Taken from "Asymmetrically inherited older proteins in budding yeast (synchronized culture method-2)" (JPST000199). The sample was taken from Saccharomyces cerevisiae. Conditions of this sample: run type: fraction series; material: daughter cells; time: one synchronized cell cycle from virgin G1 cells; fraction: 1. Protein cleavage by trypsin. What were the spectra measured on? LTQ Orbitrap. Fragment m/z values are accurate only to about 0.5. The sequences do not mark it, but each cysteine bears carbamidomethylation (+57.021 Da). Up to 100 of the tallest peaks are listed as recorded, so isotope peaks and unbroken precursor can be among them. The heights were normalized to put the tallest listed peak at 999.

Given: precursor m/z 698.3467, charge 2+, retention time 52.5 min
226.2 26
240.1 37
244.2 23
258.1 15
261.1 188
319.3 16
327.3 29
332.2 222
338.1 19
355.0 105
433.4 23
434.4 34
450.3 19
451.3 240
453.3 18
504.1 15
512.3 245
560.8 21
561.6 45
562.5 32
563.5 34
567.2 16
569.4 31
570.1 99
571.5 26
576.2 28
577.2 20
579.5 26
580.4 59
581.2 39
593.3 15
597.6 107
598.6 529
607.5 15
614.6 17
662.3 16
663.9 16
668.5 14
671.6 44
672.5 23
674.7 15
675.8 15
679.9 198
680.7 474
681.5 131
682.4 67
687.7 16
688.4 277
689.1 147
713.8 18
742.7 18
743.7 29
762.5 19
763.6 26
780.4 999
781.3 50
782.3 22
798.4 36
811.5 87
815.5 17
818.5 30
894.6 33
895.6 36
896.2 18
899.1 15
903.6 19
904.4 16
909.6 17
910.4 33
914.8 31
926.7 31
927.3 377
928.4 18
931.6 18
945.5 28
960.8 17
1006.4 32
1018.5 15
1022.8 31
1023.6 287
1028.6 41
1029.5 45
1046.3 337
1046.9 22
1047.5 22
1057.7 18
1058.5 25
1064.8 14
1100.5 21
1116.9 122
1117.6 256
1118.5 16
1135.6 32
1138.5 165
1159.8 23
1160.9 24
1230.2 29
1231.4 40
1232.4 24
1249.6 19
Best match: EQDPDNVFLANK[+6.0201], probability 0.99
Mods: a heavy SILAC label on K12; Molecular formula: C54[13C]6H92N16O22; Theoretical neutral mass: 1394.6773 Da; Matched intensity: 41%; Cleavages seen: 7 of 11; Neutral mass: 1394.679 Da
Fragment annotation: y4+ 451.3, y5+ 598.6, y7+ 811.5, y8+ 926.7, y9+ 1023.6, y9++ 512.3, y10+ 1138.5, y10++ 570.1, b7+ 798.4, b8+ 945.5, b9+ 1058.5, y4-H2O+ 433.4, y5-H2O+ 580.4, b2-H2O+ 240.1, b3-H2O+ 355.0, b7-H2O+ 780.4, prec-H2O++ 689.1